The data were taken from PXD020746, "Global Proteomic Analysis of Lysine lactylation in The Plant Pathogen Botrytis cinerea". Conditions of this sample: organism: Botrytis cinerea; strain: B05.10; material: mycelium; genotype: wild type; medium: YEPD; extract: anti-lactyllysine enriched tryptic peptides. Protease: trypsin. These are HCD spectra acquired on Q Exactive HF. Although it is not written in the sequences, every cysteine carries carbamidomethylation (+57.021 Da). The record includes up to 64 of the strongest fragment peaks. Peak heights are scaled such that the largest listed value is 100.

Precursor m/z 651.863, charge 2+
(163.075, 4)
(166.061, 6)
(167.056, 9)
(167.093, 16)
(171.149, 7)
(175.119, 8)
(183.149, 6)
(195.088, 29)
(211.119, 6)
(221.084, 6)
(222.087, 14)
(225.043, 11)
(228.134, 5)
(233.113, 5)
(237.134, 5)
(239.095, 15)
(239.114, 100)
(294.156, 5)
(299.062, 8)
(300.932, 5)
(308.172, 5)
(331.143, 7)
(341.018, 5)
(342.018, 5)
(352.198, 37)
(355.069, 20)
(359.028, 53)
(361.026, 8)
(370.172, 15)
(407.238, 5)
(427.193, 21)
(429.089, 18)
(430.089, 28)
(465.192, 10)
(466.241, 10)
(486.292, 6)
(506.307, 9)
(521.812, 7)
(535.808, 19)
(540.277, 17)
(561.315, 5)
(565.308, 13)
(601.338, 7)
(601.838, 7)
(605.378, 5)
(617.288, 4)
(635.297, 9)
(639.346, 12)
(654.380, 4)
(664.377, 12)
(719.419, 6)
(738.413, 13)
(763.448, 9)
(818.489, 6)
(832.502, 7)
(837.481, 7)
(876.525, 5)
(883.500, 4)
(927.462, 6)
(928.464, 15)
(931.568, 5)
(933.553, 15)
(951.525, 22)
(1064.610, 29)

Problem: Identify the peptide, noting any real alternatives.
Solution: THINVVVIGHVD
Estimated probability: 0.99

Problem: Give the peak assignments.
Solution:
  233.11 y2
  370.17 y3
  427.19 y4
  540.28 y5
  639.35 y6
  738.41 y7
  837.48 y8
  951.53 y9
  1064.61 y10
  601.34 y11^2
  239.11 b2
  352.20 b3
  466.24 b4
  565.31 b5
  664.38 b6
  763.45 b7
  876.53 b8
  933.55 b9
  535.81 b10^2
  211.12 a2
  167.09 int GH-28
  195.09 int GH
  228.13 int IN
  237.13 int HV
  294.16 int GHV
  308.17 int IGH
  407.24 int VIGH
  601.84 y11^2 M+1